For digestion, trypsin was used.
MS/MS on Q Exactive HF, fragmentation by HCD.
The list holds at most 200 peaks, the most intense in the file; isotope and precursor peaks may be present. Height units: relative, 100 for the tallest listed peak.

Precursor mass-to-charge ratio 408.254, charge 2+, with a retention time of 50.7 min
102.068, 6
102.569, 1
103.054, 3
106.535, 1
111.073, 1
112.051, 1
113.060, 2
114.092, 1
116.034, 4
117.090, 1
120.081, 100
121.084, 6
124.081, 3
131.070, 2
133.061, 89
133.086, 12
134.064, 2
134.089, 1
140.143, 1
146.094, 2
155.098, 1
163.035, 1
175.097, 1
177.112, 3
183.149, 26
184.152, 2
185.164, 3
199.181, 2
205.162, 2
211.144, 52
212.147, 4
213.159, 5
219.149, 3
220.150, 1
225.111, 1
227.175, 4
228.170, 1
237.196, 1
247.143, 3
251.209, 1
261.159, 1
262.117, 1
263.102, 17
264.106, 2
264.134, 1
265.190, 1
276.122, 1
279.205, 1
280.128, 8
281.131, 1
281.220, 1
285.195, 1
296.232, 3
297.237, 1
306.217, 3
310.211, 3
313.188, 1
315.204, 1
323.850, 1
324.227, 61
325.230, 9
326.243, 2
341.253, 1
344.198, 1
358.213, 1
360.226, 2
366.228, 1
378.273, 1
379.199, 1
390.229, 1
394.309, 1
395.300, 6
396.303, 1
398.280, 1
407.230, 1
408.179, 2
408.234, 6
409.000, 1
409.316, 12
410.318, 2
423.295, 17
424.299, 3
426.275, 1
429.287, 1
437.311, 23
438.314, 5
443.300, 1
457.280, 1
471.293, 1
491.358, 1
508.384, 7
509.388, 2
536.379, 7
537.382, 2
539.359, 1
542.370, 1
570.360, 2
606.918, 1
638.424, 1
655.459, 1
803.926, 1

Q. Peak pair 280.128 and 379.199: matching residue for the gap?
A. Observed difference: 99.071. Matching residue: valine (V). Residue mass: 99.068.

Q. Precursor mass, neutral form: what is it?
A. The value is 814.493 Da, the product of (m/z − 1.00728) and 2.

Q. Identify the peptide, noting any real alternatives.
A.
1. LPIIVFN (confidence 0.95)

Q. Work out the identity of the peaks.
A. immonium F = 120.081, y1+ = 133.061, b3+ = 324.227, b2+ = 211.144, a2+ = 183.149, b4+ = 437.311, y2-NH3+ = 263.102, internal PIIV = 423.295, a4+ = 409.316, b3+ iso1 = 325.230, y2+ = 280.128, b5+ = 536.379, a5+ = 508.384, immonium F iso1 = 121.084, internal IV = 213.159, b4+ iso1 = 438.314, y1-NH3+ = 116.034, internal II = 227.175, b2+ iso1 = 212.147, b3-H2O+ = 306.217, internal VF = 247.143, internal PIIV iso1 = 424.299, internal VF-CO = 219.149, internal IV-CO = 185.164, a3+ = 296.232, y1+ iso1 = 134.064, a4+ iso1 = 410.318, internal PIIVF = 570.360, internal II-CO = 199.181, internal IVF = 360.226, a2+ iso1 = 184.152, y2-NH3+ iso1 = 264.106, b5+ iso1 = 537.382, internal IIV = 326.243, a5+ iso1 = 509.388, y2+ iso1 = 281.131, a3+ iso1 = 297.237, internal VF-CO iso1 = 220.150, y2-H2O+ = 262.117, y3+ = 379.199